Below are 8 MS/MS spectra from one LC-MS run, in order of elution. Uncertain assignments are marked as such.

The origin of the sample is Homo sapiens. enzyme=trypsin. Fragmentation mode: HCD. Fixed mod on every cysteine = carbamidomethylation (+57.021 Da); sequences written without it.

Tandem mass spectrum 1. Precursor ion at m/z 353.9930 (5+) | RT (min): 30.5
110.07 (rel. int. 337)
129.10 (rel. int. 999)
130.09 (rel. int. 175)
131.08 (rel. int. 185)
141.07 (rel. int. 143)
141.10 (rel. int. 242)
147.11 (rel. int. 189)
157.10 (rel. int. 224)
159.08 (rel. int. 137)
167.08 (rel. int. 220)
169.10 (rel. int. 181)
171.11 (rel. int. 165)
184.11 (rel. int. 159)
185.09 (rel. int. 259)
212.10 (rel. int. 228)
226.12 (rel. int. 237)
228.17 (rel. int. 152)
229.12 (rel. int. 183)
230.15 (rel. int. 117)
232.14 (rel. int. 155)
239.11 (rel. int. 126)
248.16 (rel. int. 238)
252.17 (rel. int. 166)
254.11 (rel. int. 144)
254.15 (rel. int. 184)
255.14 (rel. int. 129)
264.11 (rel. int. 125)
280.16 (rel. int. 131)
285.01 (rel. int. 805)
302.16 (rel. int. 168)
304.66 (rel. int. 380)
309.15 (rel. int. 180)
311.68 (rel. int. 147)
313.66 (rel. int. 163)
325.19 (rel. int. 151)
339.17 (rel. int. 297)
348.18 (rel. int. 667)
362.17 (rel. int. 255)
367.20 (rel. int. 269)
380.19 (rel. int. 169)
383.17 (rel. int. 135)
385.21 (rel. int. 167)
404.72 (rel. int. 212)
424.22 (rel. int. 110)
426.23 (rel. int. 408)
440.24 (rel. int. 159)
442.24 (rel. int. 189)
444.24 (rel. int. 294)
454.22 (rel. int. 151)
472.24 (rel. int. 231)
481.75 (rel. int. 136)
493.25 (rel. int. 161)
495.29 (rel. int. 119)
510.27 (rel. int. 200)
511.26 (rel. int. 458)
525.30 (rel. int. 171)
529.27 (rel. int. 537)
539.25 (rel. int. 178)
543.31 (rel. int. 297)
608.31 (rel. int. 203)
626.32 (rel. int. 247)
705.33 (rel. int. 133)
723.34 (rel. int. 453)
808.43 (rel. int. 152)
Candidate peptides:
1. VKLDSPAGTALSPSGHTK - 90%
Mods: none
Molecular formula: C76H128N22O26
Theoretical neutral mass: 1764.9370 Da
Precursor error: -4.7 ppm
Bonds covered: 7 of 17
Measured neutral mass: 1764.929 Da
Annotated peaks:
y1	147.11
y2	248.16
y4	442.24
y5	529.27
y6	626.32
y6(2+)	313.66
b2	228.17
b5	543.31
y1-18	129.10
y1-17	130.09
y2-18	230.15
y3-18(2+)	184.11
y4-18	424.22
y5-18	511.26
y6-18	608.31
y6-18(2+)	304.66
y7-18(2+)	348.18
y8-18	808.43
y8-18(2+)	404.72
y9-18(2+)	440.24
b5-18	525.30
b6-18(2+)	311.68
b9-18(2+)	426.23
int GT-28	131.08
int GT-18	141.07
int PA-28	141.10
int SP-28	157.10
int GT	159.08
int SP-18	167.08
int PA	169.10
int SP	185.09
int PAG	226.12
int LD	229.12
int HT	239.11
int SGHT	383.17
int KLDS	444.24
H immonium	110.07

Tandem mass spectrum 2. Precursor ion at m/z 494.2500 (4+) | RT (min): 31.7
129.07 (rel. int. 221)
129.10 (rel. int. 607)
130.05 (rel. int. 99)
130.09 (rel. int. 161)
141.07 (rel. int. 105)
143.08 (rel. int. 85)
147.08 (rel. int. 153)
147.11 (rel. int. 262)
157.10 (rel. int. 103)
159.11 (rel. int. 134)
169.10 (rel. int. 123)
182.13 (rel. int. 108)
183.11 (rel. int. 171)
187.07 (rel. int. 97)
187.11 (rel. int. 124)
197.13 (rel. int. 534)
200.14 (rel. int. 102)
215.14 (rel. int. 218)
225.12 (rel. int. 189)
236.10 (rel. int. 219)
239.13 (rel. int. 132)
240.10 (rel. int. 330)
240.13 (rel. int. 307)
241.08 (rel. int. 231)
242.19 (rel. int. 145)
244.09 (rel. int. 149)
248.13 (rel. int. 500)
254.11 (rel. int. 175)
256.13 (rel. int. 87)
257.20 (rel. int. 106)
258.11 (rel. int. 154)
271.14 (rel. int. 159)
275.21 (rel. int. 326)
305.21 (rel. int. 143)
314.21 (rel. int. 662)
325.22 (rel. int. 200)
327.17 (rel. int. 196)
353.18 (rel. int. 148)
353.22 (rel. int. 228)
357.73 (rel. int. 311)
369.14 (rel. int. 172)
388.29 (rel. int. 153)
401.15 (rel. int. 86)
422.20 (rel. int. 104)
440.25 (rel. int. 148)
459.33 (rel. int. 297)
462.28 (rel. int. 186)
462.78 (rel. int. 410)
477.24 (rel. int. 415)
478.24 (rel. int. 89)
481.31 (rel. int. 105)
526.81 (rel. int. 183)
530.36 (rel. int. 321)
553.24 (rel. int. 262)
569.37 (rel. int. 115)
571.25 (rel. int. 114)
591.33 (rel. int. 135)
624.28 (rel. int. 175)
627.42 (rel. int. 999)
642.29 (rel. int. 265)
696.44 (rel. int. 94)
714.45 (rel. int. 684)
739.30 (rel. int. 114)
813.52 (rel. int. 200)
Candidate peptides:
1. ELQSMADQ[Deamidated]EQVSPAAIKK - 45%
2. ELQSMADQEQ[Deamidated]VSPAAIKK - 40%
Measured neutral mass: 1972.971 Da
Annotated peaks for the leading candidate:
y1	147.11
y2	275.21
y3	388.29
y4	459.33
y5	530.36
y6	627.42
y6(2+)	314.21
y7	714.45
y7(2+)	357.73
y8	813.52
y1-18	129.10
y1-17	130.09
y2-18	257.20
y7-18	696.44
y9-18(2+)	462.28
y9-17(2+)	462.78
y10-18(2+)	526.81
y11-18(2+)	591.33
b2-18	225.12
b3-18	353.18
b5-18	571.25
b6-18	642.29
a2	215.14
int AA	143.08
int VS-28	159.11
int PA	169.10
int AD	187.07
int VS	187.11
int EQ-18	240.10
int PAA	240.13
int IK	242.19
int SPA	256.13
int EQ	258.11
int SPAA	327.17
int PAAI	353.22
int PAAIK	481.31

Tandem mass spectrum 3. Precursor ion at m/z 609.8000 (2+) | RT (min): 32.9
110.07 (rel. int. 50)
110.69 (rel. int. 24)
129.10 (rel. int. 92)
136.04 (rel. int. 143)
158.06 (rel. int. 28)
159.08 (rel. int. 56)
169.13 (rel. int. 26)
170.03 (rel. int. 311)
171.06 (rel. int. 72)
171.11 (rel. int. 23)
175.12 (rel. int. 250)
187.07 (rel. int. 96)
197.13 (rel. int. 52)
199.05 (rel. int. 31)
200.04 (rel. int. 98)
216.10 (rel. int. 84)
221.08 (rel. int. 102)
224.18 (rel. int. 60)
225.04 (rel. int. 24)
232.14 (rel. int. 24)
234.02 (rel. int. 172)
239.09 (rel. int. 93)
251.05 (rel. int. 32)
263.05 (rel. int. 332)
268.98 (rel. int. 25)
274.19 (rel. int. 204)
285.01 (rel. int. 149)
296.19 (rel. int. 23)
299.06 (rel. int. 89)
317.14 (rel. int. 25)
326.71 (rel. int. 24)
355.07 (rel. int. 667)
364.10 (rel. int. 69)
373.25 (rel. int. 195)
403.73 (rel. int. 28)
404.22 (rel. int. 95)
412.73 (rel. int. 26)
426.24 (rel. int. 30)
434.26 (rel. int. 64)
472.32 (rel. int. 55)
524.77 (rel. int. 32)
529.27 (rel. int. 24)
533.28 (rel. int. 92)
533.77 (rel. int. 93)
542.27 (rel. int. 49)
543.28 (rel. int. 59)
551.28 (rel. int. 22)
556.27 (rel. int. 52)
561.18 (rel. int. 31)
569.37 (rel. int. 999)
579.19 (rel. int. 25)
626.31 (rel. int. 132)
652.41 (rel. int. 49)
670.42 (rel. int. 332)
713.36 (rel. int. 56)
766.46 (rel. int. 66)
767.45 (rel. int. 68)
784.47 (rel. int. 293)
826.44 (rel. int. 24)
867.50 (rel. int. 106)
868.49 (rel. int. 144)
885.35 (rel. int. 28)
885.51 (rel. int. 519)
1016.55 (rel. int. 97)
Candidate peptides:
1. [Acetyl]-CMTNTPVVVR - 99%
Mods: acetylation on the N-terminus
Molecular formula: C50H87N15O16S2
Theoretical neutral mass: 1217.5897 Da
Precursor error: -3.5 ppm
Bonds covered: 9 of 9
Measured neutral mass: 1217.585 Da
Annotated peaks:
y1	175.12
y2	274.19
y3	373.25
y4	472.32
y5	569.37
y6	670.42
y7	784.47
y8	885.51
y9	1016.55
y6-18	652.41
y6-18(2+)	326.71
y7-18	766.46
y8-18	867.50
y8-17	868.49
y8-18(2+)	434.26
int PV-28	169.13
int PV	197.13
int TN	216.10
int PVV	296.19
int TNT	317.14

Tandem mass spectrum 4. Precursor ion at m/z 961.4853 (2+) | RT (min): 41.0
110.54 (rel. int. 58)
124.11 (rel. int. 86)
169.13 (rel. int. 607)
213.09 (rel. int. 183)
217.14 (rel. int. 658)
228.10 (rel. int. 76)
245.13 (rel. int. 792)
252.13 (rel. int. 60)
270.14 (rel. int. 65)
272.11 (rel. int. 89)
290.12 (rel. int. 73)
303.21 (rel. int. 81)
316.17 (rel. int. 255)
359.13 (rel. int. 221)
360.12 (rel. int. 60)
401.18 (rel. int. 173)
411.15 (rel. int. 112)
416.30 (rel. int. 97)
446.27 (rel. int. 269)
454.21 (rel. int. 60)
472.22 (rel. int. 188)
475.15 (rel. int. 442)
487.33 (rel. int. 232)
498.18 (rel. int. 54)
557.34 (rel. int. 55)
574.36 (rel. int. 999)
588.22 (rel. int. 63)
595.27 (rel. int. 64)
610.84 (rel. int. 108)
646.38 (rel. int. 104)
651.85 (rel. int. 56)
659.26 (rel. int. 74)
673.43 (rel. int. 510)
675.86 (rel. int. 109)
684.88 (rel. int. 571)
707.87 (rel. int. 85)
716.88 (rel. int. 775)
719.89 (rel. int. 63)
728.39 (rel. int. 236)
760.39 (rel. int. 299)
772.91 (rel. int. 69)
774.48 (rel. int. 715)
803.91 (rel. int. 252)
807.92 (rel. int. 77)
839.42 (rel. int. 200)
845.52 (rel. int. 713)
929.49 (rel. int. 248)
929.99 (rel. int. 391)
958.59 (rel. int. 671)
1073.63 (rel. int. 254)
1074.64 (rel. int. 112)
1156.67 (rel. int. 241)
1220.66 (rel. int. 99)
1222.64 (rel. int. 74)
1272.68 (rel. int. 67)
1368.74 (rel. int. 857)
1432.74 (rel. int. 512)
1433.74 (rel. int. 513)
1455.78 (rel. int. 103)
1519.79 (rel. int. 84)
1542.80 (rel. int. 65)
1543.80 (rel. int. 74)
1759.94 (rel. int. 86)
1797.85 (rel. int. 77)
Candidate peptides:
1. IMASSPDM[Oxidation]DLATVSALRK - 99%
Mods: oxidation on M8
Molecular formula: C80H140N22O28S2
Theoretical neutral mass: 1920.9649 Da
Precursor error: -4.6 ppm
Bonds covered: 14 of 17
Measured neutral mass: 1920.956 Da
Annotated peaks:
y2	303.21
y3	416.30
y4	487.33
y5	574.36
y6	673.43
y7	774.48
y8	845.52
y9	958.59
y10	1073.63
y11	1220.66
y11(2+)	610.84
y13	1432.74
y13(2+)	716.88
y14	1519.79
y14(2+)	760.39
y15(2+)	803.91
y16(2+)	839.42
b2	245.13
b3	316.17
y5-17	557.34
y13-64	1368.74
y13-64(2+)	684.88
y13-18(2+)	707.87
y14-64	1455.78
y14-64(2+)	728.39
y15-64	1542.80
b5-18	472.22
a2	217.14
p-64(2+)	929.49
int PD	213.09
int MAS-18	272.11
int MAS	290.12
int PDM[Oxidation]D	475.15
p-64(2+) 13C	929.99
y13 13C	1433.74
y15-64 13C	1543.80

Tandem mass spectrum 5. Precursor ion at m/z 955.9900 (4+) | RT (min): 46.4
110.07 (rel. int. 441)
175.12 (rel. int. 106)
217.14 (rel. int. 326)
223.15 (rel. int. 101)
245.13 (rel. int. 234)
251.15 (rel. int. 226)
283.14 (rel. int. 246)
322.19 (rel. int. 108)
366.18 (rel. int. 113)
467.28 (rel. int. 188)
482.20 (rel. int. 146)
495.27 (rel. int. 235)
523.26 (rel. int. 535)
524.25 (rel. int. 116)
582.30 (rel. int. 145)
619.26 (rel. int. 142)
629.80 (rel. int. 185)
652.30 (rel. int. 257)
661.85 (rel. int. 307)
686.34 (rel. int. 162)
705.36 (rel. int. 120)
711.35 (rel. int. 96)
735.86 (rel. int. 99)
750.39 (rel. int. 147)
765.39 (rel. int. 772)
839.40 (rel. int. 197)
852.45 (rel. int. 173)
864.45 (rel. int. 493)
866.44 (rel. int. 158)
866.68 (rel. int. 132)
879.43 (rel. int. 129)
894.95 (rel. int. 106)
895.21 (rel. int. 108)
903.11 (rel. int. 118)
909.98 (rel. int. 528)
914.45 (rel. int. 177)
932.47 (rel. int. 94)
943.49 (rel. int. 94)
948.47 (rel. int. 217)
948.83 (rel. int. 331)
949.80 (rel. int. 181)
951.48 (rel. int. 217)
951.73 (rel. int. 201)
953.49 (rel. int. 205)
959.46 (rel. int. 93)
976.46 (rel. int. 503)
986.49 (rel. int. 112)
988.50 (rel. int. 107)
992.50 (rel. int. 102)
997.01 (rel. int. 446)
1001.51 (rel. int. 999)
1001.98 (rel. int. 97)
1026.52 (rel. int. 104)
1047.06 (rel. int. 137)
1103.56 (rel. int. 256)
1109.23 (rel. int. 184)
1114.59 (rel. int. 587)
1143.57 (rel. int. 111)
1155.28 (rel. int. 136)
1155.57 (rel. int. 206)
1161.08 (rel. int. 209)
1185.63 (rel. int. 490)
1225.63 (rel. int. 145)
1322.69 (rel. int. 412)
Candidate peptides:
1. MLLHSEQHPGQLKDNVSSPGGATIHALHVLESGGFR via the M+1 peak - 90%
Mods: none
Molecular formula: C166H263N51O51S
Theoretical neutral mass: 3818.9275 Da
Bonds covered: 23 of 35
Measured neutral mass: 3819.931 Da (M+1 peak)
Annotated peaks:
y1	175.12
y2	322.19
y5	523.26
y6	652.30
y7	765.39
y8	864.45
y9	1001.51
y10	1114.59
y11	1185.63
y12	1322.69
y12(2+)	661.85
y18(2+)	909.98
y19(2+)	953.49
y20(2+)	997.01
y22(2+)	1103.56
y23(2+)	1161.08
y28(3+)	948.83
y32(3+)	1109.23
b2	245.13
b4	495.27
b5	582.30
b6	711.35
b7	839.40
b8	976.46
b11(2+)	629.80
b12(2+)	686.34
b13(2+)	750.39
b16(2+)	914.45
y17-18(2+)	852.45
y20-17(2+)	988.50
a2	217.14
a4	467.28
p-17(4+)	951.48
int LH-28	223.15
int LH	251.15
int PGQ	283.14
int HSEQ	482.20
H immonium	110.07
p-17(4+) 13C	951.73

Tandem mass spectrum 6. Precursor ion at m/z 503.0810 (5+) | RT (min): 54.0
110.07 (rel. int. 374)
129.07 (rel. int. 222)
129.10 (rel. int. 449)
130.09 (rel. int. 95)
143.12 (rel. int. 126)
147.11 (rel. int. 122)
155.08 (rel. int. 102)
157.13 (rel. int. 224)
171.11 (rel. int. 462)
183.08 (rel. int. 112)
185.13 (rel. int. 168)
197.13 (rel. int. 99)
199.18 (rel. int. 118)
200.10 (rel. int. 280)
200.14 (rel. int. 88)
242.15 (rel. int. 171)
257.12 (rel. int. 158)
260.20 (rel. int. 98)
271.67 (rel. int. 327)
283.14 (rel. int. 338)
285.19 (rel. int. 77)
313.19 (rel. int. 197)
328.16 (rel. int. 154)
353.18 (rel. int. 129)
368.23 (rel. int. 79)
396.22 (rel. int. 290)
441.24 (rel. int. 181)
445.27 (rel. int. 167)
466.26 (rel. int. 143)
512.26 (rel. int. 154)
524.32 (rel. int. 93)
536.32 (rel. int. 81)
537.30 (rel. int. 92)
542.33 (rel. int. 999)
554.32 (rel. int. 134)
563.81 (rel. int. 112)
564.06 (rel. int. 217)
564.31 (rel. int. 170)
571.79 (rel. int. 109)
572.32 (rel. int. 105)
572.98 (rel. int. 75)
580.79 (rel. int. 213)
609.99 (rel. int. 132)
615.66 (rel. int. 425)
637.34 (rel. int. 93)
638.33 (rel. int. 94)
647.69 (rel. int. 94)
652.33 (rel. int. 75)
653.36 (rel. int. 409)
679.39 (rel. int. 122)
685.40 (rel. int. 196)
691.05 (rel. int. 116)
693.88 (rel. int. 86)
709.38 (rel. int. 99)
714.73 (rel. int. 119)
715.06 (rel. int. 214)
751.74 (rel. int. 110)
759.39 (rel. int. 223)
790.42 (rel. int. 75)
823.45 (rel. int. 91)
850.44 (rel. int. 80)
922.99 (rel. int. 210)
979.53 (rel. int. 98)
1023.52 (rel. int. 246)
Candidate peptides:
1. LGAQALLGAAKMLLHSEQHPGQLK - 99%
Mods: none
Molecular formula: C111H187N33O31S
Theoretical neutral mass: 2510.3791 Da
Precursor error: -4.2 ppm
Bonds covered: 18 of 23
Measured neutral mass: 2510.369 Da
Annotated peaks:
y1	147.11
y2	260.20
y4	445.27
y5	542.33
y5(2+)	271.67
y6	679.39
y9	1023.52
y9(2+)	512.26
y10(2+)	580.79
y11(2+)	637.34
y12(2+)	693.88
y13(2+)	759.39
y14(2+)	823.45
y15(3+)	572.98
y17(2+)	922.99
y17(3+)	615.66
y18(2+)	979.53
y18(3+)	653.36
y19(3+)	691.05
y20(3+)	714.73
b2	171.11
b3	242.15
b5	441.24
b6	554.32
y1-18	129.10
y1-17	130.09
y7-17	790.42
y10-18(2+)	571.79
b4-17	353.18
b6-18	536.32
b6-17	537.30
a2	143.12
int GA	129.07
int PG	155.08
int AL-28	157.13
int AL	185.13
int AQ	200.10
int AK	200.14
int GAQ	257.12
int PGQ	283.14
int QAL	313.19
int GAQA	328.16
int PGQL	396.22
H immonium	110.07
y20(3+) 13C	715.06

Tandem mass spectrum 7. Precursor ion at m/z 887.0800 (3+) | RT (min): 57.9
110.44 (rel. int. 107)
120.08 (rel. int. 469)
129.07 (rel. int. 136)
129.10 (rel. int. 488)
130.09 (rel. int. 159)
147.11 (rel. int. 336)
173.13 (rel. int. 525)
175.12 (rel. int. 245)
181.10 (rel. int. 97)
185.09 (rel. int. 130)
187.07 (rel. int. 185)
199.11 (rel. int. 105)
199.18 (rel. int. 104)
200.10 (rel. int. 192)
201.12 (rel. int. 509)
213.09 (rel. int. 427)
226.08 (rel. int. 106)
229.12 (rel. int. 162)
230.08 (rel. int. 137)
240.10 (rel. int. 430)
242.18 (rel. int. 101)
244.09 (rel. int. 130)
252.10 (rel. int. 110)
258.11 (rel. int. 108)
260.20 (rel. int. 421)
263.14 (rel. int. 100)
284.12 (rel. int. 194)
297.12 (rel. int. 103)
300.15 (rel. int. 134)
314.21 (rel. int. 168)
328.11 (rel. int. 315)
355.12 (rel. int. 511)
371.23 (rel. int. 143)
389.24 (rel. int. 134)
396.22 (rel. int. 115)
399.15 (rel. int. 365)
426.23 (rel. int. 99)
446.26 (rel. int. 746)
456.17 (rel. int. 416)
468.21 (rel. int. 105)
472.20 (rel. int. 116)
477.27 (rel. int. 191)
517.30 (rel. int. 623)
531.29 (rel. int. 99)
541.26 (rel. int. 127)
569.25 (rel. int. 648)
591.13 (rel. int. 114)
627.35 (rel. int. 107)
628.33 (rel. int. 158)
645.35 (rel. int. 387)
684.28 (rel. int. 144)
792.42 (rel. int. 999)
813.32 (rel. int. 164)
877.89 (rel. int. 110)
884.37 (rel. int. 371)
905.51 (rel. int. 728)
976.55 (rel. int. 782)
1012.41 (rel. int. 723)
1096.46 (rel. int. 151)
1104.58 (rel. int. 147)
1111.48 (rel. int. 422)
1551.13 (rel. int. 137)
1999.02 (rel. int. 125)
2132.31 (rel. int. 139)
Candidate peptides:
1. DPDAGIDEAQVEQ[Deamidated]DAQALFQAGELK - 85%
2. DPDAGIDEAQVEQDAQ[Deamidated]ALFQAGELK - 10%
Mods: deamidation on Q13
Molecular formula: C113H175N29O45
Theoretical neutral mass: 2658.2297 Da
Precursor error: -4.3 ppm
Bonds covered: 19 of 24
Measured neutral mass: 2658.218 Da
Annotated peaks for the leading candidate:
y1	147.11
y2	260.20
y3	389.24
y4	446.26
y5	517.30
y6	645.35
y7	792.42
y8	905.51
y9	976.55
b2	213.09
b3	328.11
b4	399.15
b5	456.17
b6	569.25
b7	684.28
b8	813.32
b9	884.37
b10	1012.41
b11	1111.48
y1-18	129.10
y1-17	130.09
y2-18	242.18
y3-18	371.23
y6-18	627.35
y6-17	628.33
a2	185.09
a6	541.26
int AG	129.07
int DA	187.07
int AQ	200.10
int ID-28	201.12
int ID	229.12
int AGE-18	240.10
int DAG	244.09
int AGE	258.11
int PDA	284.12
int GEL	300.15
F immonium	120.08

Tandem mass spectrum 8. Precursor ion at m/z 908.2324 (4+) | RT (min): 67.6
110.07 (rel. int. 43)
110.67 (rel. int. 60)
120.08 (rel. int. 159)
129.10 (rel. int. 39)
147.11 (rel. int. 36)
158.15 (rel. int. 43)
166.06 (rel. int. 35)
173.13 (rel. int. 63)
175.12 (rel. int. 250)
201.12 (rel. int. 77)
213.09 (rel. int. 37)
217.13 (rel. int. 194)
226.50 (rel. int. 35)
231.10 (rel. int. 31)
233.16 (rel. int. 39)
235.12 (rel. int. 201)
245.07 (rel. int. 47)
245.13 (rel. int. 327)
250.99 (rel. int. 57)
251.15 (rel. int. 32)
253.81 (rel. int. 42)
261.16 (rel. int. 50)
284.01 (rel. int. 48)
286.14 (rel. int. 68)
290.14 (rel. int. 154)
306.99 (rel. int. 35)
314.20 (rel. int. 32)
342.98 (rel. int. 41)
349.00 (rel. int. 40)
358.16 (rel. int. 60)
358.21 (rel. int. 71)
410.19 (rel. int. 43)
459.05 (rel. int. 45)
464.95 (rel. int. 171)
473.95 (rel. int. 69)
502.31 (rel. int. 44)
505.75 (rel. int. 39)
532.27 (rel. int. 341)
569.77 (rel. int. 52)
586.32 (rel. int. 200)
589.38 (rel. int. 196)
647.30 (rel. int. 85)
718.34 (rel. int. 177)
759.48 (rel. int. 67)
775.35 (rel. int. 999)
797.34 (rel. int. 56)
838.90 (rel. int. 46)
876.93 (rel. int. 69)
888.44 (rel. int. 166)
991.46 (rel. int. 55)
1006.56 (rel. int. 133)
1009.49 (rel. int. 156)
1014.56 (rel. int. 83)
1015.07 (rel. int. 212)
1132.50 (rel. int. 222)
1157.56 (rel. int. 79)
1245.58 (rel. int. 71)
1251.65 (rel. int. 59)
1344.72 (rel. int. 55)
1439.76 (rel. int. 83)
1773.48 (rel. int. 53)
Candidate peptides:
1. ETVQHSDVLFLAVKPHIIPFILDEIGADIEDR - 90%
Mods: none
Molecular formula: C166H261N41O50
Theoretical neutral mass: 3628.9141 Da
Precursor error: -3.7 ppm
Bonds covered: 14 of 31
Measured neutral mass: 3628.900 Da
Annotated peaks:
y1	175.12
y2	290.14
y4	532.27
y5	647.30
y6	718.34
y7	775.35
y8	888.44
y10	1132.50
y11	1245.58
b2	231.10
b7	797.34
b9	1009.49
b13	1439.76
b18(2+)	1014.56
b2-18	213.09
b10-18(2+)	569.77
b11-18	1251.65
int TV-28	173.13
int TV	201.12
int PF-28	217.13
int LF-28	233.16
int PH	235.12
int DE	245.07
int PF	245.13
int HI	251.15
int LF	261.16
int LDE	358.16
int IPF	358.21
int PFILD	586.32
H immonium	110.07
F immonium	120.08